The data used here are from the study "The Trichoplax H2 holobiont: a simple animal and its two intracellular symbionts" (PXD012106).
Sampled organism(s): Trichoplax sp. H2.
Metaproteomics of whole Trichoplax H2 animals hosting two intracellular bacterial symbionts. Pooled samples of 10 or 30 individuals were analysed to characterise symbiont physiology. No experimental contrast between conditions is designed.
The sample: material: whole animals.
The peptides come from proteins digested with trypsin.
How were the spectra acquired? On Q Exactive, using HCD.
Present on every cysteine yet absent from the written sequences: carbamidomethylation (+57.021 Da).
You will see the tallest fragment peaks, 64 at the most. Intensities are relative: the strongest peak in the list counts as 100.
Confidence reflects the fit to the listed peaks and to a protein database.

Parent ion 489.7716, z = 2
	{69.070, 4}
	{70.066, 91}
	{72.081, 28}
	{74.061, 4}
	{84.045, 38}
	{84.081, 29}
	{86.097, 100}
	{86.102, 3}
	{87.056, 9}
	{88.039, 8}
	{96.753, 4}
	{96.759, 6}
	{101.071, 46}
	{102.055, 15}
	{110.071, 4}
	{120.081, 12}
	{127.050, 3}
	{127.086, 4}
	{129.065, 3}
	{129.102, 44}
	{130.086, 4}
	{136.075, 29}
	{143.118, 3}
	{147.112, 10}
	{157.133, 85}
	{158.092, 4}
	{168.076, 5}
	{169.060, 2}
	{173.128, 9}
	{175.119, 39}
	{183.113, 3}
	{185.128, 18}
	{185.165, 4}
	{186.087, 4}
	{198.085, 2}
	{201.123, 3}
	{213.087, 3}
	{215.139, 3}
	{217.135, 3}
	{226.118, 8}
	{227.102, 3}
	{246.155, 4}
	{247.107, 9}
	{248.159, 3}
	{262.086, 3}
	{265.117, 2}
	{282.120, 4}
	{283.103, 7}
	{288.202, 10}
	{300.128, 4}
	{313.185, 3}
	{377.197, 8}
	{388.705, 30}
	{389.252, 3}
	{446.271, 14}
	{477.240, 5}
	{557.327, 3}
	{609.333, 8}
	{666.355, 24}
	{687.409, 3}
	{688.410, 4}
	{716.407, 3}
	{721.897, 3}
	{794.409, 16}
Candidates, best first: {"AIQGYGTIR": "high"}
Formula: C43H71N13O13
Explained intensity: 55%
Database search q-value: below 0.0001
Precursor neutral mass: 977.529 Da
Annotated peaks:
	{69.070, 4} = ?
	{70.066, 91} = ?
	{72.081, 28} = ?
	{74.061, 4} = immonium T
	{84.045, 38} = immonium Q-NH3
	{84.081, 29} = ?
	{86.097, 100} = immonium L/I
	{86.102, 3} = ?
	{87.056, 9} = ?
	{88.039, 8} = ?
	{96.753, 4} = ?
	{96.759, 6} = ?
	{101.071, 46} = immonium Q
	{102.055, 15} = ?
	{110.071, 4} = ?
	{120.081, 12} = ?
	{127.050, 3} = ?
	{127.086, 4} = ?
	{129.065, 3} = ?
	{129.102, 44} = ?
	{130.086, 4} = ?
	{136.075, 29} = immonium Y
	{143.118, 3} = ?
	{147.112, 10} = ?
	{157.133, 85} = a2
	{158.092, 4} = y1-NH3
	{168.076, 5} = ?
	{169.060, 2} = ?
	{173.128, 9} = ?
	{175.119, 39} = y1
	{183.113, 3} = ?
	{185.128, 18} = b2
	{185.165, 4} = ?
	{186.087, 4} = int QG
	{198.085, 2} = ?
	{201.123, 3} = ?
	{213.087, 3} = ?
	{215.139, 3} = int TI
	{217.135, 3} = ?
	{226.118, 8} = ?
	{227.102, 3} = ?
	{246.155, 4} = ?
	{247.107, 9} = ?
	{248.159, 3} = ?
	{262.086, 3} = ?
	{265.117, 2} = ?
	{282.120, 4} = ?
	{283.103, 7} = ?
	{288.202, 10} = y2
	{300.128, 4} = ?
	{313.185, 3} = b3
	{377.197, 8} = ?
	{388.705, 30} = y7-H2O++
	{389.252, 3} = y3
	{446.271, 14} = y4
	{477.240, 5} = ?
	{557.327, 3} = ?
	{609.333, 8} = y5
	{666.355, 24} = y6
	{687.409, 3} = ?
	{688.410, 4} = ?
	{716.407, 3} = ?
	{721.897, 3} = ?
	{794.409, 16} = y7